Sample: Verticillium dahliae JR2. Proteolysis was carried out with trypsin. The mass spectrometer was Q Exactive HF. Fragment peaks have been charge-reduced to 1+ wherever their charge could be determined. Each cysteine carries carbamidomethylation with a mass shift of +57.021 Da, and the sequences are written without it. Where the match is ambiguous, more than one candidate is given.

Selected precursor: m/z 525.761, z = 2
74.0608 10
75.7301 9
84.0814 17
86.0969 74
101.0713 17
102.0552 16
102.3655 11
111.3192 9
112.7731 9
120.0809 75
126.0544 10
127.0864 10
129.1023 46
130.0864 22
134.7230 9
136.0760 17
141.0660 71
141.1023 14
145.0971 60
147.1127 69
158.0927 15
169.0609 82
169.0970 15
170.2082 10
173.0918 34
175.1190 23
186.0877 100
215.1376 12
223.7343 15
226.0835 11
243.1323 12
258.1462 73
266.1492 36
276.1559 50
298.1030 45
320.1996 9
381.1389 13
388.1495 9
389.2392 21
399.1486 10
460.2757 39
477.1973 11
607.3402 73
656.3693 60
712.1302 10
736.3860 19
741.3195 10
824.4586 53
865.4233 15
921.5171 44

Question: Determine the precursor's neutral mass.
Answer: Computed: 1049.507 Da. Method: (m/z − 1.00728) × 2.

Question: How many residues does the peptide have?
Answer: Residue count: 9.

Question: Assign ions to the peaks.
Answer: 147.1127 is y1 +K, 276.1559 is y2 +E, 389.2392 is y3 +I, 460.2757 is y4 +A, 607.3402 is y5 +F, 736.3860 is y6 +E, 865.4233 is y7 +E, 186.0877 is b2 +AN, 129.1023 is y1-H2O, 130.0864 is y1-NH3, 258.1462 is y2-H2O, 169.0609 is b2-NH3, 298.1030 is b3-NH3, 158.0927 is a2, 215.1376 is int IE-CO, 243.1323 is int IE, 477.1973 is int EEFA, 84.0814 is imm(K-NH3), 86.0969 is imm(L/I), 102.0552 is imm(E), 120.0809 is imm(F)

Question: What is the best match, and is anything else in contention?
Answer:
- ANEEFAIEK 0.99

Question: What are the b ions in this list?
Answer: b2.

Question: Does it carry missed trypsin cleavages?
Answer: There are none.

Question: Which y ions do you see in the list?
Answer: y1, y2, y3, y4, y5, y6 and y7.

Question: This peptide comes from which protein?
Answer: Vacuolar ATP synthase subunit E (BJF96_g3762, A0A2J8EQU3), residues 37 to 45.